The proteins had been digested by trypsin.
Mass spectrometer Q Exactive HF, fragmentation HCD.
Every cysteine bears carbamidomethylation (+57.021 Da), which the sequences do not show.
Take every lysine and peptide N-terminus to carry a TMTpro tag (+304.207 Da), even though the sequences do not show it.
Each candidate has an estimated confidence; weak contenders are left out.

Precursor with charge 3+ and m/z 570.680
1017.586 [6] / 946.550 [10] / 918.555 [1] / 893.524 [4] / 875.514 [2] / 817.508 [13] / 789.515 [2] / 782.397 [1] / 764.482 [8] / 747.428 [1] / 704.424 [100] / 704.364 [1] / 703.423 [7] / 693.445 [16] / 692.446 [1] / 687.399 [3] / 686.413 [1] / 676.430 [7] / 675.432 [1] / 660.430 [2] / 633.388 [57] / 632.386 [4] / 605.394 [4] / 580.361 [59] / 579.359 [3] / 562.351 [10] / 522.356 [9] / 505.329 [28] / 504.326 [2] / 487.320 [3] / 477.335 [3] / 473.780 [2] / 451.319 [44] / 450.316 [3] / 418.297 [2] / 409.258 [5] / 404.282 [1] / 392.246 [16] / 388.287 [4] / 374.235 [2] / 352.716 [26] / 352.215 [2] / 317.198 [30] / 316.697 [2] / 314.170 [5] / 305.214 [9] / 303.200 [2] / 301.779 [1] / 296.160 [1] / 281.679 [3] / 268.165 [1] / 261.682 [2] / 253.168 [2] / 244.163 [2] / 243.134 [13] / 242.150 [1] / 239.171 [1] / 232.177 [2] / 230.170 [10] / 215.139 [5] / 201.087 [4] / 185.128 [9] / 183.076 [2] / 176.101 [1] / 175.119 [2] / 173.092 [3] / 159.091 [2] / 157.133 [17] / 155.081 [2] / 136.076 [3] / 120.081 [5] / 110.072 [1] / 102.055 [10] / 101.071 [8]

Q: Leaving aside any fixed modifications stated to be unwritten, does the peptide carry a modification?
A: No, none.

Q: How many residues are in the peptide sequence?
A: 10 residues.

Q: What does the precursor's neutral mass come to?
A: 1709.018 Da, obtained as 3 × (m/z − 1.00728).

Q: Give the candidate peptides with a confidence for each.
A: SLQALEAIEK (99%)

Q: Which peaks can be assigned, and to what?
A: 101.07 imm. Q | 102.06 imm. E | 157.13 int AL-CO | 173.09 int EA-CO | 183.08 int EA-H2O | 185.13 int AL | 201.09 int EA | 215.14 int LE-CO | 242.15 int LQ | 243.13 int LE | 281.68 y(2)-H2O^2 | 296.16 int ALE-H2O | 305.21 intact tag | 314.17 int ALE | 374.24 y(4)-NH3^2 | 392.25 b(1) | 451.32 y(1) | 477.34 a(2) | 487.32 b(2)-H2O | 505.33 b(2) | 562.35 y(2)-H2O | 580.36 y(2) | 605.39 a(3) | 633.39 b(3) | 675.43 y(3)-H2O | 676.43 a(4) | 686.41 b(4)-H2O | 687.40 b(4)-NH3 | 693.45 y(3) | 704.42 b(4) | 764.48 y(4) | 789.52 a(5) | 817.51 b(5) | 875.51 y(5)-H2O | 893.52 y(5) | 918.56 a(6) | 946.55 b(6) | 1017.59 b(7)

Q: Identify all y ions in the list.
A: y1, y2, y3, y4 and y5.

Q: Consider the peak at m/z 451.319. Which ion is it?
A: The peak at m/z 451.319 is the ion y(1), which here means the last residue (K), charge 1+.